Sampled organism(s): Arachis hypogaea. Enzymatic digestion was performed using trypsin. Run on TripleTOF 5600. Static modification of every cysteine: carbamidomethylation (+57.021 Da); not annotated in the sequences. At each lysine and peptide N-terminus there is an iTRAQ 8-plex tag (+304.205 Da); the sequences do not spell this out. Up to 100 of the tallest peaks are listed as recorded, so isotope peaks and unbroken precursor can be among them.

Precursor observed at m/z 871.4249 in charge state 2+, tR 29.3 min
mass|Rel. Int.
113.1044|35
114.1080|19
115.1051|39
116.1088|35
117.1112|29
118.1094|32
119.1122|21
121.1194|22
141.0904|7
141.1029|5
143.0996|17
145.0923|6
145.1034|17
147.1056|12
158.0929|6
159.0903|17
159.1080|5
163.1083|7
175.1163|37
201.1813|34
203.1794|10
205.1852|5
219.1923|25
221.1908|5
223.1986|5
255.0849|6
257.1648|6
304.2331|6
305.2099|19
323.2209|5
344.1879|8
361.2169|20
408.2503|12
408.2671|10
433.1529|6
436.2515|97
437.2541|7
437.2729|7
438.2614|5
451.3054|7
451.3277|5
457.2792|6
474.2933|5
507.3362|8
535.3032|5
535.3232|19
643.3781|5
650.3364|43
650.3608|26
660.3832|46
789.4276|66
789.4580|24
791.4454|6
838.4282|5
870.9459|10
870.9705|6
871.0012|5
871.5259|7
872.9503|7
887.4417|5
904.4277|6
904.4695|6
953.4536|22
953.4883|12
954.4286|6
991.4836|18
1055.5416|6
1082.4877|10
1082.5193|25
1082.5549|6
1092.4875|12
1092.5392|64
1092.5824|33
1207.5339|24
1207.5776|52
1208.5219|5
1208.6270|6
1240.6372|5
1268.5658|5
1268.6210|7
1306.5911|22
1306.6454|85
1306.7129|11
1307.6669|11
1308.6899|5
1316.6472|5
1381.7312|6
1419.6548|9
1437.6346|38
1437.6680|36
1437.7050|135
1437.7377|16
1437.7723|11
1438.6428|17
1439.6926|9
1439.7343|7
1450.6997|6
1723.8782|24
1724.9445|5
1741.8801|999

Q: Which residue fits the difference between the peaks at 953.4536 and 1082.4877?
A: They sit 129.0341 apart, and that matches glutamate (E) (residue mass 129.0426).

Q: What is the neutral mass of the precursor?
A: It is 1740.835 Da, since (m/z − 1.00728) × 2 gives that value.

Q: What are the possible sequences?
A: MVDTSDEWISVR (firm)

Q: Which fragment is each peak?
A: y1 at 175.1163 | y3 at 361.2169 | y5 at 660.3832 | y6 at 789.4276 | y7 at 904.4695 | y8 at 991.4836 | y9 at 1092.5392 | y10 at 1207.5776 | y11 at 1306.6454 | b1 at 436.2515 | b2 at 535.3232 | b3 at 650.3364 | b5 at 838.4282 | b6 at 953.4536 | b7 at 1082.4877 | b8 at 1268.5658 | y1-NH3 at 158.0929 | y2-NH3 at 257.1648 | y3-NH3 at 344.1879 | y4-NH3 at 457.2792 | y7-NH3 at 887.4417 | b10-H2O at 1450.6997 | a1 at 408.2503 | a2 at 507.3362 | prec at 1741.8801 | int. TSDE at 433.1529 | imm. W at 159.0903 | cleaved tag at 305.2099 | reporter ion at 113.1044 | reporter ion at 114.1080 | reporter ion at 115.1051 | reporter ion at 116.1088 | reporter ion at 117.1112 | reporter ion at 118.1094 | reporter ion at 119.1122 | reporter ion at 121.1194 | b1 M+1 at 437.2541